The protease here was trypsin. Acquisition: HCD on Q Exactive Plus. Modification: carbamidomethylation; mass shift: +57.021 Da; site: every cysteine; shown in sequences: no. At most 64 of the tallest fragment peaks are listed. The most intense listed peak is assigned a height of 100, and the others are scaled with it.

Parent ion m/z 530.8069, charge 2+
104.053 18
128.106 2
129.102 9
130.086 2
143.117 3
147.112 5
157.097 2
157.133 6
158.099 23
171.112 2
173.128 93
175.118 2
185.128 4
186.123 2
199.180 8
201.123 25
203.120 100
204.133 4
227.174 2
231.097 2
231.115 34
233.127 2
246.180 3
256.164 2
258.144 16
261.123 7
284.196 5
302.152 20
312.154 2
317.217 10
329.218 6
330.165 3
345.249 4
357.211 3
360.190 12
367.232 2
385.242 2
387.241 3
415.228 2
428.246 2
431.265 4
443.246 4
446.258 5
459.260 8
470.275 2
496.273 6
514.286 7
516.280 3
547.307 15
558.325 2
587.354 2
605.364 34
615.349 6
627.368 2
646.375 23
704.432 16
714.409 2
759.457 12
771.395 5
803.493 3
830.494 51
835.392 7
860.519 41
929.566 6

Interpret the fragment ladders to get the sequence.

The precursor ion (m/z 530.8069, charge 2+) has a neutral mass of 1059.599 Da.

The y ions, taken from the C-terminus, build up from water plus a proton (19.018):
y1 147.112: +128.094 = K
y2 204.133: +57.021 = G
y3 317.217: +113.084 = L/I
y4 446.258: +129.041 = E
y5 547.307: +101.049 = T
y6 646.375: +99.068 = V
y7 759.457: +113.082 = L/I
y8 830.494: +71.037 = A
y9 929.566: +99.072 = V
Gap between the last y ion and the whole peptide (MH+): 131.04 = M

b fragments, read from the N-terminus, starting with one proton (1.007):
b2 231.115: +230.108 = tentatively E + T, or M + V, order unknown
b3 302.152: +71.037 = A
b ion 615.349: +313.197 = a stretch that the mass alone does not identify

The matching sequence is MVAIVTELGK, which has a calculated mass of 1059.600 Da. Caveat: nothing in these steps tells L from I.

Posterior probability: 99%
Ion assignments:
m/z 104.05: imm M
m/z 129.10: y(1)-H2O
m/z 130.09: y(1)-NH3
m/z 143.12: int. VA-CO
m/z 147.11: y(1)
m/z 157.13: int. AI-CO
m/z 171.11: int. VA
m/z 173.13: int. VT-CO
m/z 185.13: int. AI
m/z 186.12: y(2)-H2O
m/z 201.12: int. VT
m/z 203.12: a(2)
m/z 204.13: y(2)
m/z 231.10: int. TE
m/z 231.12: b(2)
m/z 284.20: int. VAI
m/z 302.15: b(3)
m/z 312.15: int. VTE-H2O
m/z 317.22: y(3)
m/z 330.17: int. VTE
m/z 385.24: int. AIVT
m/z 428.25: y(4)-H2O
m/z 443.25: int. IVTE
m/z 446.26: y(4)
m/z 547.31: y(5)
m/z 587.35: a(6)
m/z 615.35: b(6)
m/z 646.38: y(6)
m/z 759.46: y(7)
m/z 830.49: y(8)
m/z 929.57: y(9)